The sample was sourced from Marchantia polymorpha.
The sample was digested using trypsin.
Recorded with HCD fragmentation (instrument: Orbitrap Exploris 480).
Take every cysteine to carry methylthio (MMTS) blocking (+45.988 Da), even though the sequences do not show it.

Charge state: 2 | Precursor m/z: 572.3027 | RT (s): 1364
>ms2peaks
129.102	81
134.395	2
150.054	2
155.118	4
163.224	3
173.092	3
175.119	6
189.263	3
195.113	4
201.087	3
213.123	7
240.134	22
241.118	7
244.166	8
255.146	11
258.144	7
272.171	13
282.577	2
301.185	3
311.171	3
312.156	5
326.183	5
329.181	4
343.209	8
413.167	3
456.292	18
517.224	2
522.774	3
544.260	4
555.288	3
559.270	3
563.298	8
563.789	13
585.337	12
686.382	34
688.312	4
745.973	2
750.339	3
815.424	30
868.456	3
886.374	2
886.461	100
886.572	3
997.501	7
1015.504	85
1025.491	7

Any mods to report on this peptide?
None to report.

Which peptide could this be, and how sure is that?
- KEAETEIAPR (high, 99%)

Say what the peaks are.
y8 = 886.461 | y9 = 1015.504 | y6 = 686.382 | y7 = 815.424 | b2-H2O = 240.134 | y4 = 456.292 | y2 = 272.171 | precursor-NH3²⁺ = 563.789 | y5 = 585.337 | y2-NH3 = 255.146 | y3 = 343.209 | precursor-H2O²⁺ = 563.298 | b2-NH3 = 241.118 | b2 = 258.144 | y9-H2O = 997.501 | y1 = 175.119 | y3-NH3 = 326.183 | b3-NH3 = 312.156 | b6 = 688.312 | b3 = 329.181 | EA-CO internal = 173.092 | y8-H2O = 868.456 | b3-H2O = 311.171 | a3 = 301.185 | EA internal = 201.087 | b5 = 559.270